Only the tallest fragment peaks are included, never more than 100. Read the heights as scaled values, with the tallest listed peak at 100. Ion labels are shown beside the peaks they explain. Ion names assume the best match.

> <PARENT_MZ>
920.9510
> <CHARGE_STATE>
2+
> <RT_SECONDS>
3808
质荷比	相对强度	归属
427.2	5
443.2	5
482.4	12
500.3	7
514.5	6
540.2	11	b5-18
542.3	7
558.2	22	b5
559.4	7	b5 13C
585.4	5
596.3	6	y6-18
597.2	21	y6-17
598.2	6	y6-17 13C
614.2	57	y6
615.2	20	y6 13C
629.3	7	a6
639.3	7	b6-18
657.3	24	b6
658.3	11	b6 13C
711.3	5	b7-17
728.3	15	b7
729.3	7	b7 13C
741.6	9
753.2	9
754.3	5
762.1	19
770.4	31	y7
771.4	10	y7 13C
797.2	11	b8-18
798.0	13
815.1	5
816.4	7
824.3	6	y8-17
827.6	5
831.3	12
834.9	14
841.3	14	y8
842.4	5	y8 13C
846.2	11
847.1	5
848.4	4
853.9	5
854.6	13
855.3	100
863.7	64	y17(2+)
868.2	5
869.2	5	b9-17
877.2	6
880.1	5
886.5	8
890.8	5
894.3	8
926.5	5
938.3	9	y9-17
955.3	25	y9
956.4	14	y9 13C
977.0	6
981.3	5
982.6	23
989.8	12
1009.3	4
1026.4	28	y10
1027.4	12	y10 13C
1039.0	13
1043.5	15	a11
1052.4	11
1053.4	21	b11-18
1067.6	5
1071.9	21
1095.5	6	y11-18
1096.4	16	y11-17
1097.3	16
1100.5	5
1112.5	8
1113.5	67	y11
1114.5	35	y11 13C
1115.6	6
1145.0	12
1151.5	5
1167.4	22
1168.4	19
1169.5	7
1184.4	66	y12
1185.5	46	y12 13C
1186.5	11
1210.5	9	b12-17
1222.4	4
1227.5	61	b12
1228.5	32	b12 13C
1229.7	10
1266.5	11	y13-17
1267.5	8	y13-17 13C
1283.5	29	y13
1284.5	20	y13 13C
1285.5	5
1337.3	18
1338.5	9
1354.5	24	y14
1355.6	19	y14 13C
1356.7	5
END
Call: DWGKAVASANARPPTADN
Confidence in the match: secure, 99%
Not ruled out: none
Modified residues: none
Molecular formula: C78H121N25O27
Calculated mass: 1839.8864 Da
Explained intensity: 62%
Organism: Schizosaccharomyces pombe
Precursor neutral mass: 1839.887 Da

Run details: The sample derives from Schizosaccharomyces pombe OY26. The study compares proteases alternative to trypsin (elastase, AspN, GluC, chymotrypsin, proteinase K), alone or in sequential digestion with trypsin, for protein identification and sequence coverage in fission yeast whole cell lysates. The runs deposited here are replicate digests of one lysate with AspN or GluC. Recorded for this sample: strain: oy26; material: whole cell lysate; extract: in-gel digest with AspN. The digesting enzyme was Asp-N. Note that the data were acquired on LTQ Orbitrap Elite with CID fragmentation. MS2 resolution: low (0.5 m/z tolerance).